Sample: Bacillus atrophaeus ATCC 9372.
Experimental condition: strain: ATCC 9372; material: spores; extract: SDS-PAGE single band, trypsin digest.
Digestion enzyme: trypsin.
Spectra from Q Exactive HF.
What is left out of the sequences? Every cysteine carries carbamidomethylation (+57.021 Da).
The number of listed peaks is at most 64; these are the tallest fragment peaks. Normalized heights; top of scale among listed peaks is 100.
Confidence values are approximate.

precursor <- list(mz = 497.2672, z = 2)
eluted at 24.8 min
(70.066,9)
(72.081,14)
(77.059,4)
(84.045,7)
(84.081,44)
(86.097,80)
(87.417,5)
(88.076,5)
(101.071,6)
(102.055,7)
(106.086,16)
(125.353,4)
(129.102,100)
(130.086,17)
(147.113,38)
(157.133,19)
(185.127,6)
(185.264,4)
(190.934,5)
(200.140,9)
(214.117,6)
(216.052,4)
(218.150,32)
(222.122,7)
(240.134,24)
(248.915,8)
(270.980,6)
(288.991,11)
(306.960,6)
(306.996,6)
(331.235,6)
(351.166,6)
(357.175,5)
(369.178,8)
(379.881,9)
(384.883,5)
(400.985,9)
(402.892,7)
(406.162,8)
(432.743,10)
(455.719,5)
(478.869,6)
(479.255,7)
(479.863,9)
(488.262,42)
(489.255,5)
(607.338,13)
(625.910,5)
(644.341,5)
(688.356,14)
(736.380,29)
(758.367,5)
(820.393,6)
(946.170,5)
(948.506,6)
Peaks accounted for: imm E-H2O at 84.045; imm K-NH3 at 84.081; imm L/I at 86.097; a1 at 102.055; y1-H2O at 129.102; y1-NH3 at 130.086; y1 at 147.113; internal-IA-CO at 157.133; internal-IA at 185.127; y2-H2O at 200.140; y2 at 218.150; b2-H2O at 240.134; y3 at 331.235; b3-H2O at 369.178; internal-EEF at 406.162; y7(2+) at 432.743; prec-H2O(2+) at 488.262; y5 at 607.338; y6 at 736.380; b6-H2O at 758.367
Top hit: EKEEFIAK (0.99)
Mods: none
Formula: C45H72N10O15
Error: +2.0 ppm
Explained intensity: 68%
Bonds covered: 6 of 7
Taxon: Bacillus atrophaeus
Observed mass: 992.520 Da